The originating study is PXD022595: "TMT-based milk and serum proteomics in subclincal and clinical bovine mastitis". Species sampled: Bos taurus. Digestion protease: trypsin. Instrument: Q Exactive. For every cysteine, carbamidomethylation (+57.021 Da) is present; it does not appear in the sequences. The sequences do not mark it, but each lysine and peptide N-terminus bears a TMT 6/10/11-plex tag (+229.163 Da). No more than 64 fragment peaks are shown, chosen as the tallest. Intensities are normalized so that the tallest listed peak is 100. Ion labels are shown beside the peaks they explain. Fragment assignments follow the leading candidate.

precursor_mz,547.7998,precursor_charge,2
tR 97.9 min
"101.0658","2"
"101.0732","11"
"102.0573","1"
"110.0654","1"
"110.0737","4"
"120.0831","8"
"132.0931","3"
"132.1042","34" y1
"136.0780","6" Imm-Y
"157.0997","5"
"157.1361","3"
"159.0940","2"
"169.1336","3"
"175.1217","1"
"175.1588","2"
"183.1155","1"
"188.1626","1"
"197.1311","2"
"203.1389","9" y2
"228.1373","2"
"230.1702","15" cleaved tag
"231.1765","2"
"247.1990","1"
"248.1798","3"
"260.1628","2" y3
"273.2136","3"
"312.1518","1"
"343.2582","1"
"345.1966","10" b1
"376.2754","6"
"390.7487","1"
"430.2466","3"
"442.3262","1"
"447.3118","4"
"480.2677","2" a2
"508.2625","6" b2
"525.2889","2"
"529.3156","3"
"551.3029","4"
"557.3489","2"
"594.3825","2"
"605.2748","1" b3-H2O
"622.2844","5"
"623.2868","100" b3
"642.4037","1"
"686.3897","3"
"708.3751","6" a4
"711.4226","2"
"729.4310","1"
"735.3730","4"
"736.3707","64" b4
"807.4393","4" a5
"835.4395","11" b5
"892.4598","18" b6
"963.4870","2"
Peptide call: DYDLVGAL
Posterior probability: 0.99
Formula: C47[13C]4H80N9[15N]O16; Monoisotopic mass: 1093.5858 Da; Error: -0.7 ppm; Intensity explained: 72%; Backbone bonds with an ion: 7 of 7; Organism: Bos taurus; Cleavage: one end was not made by the enzyme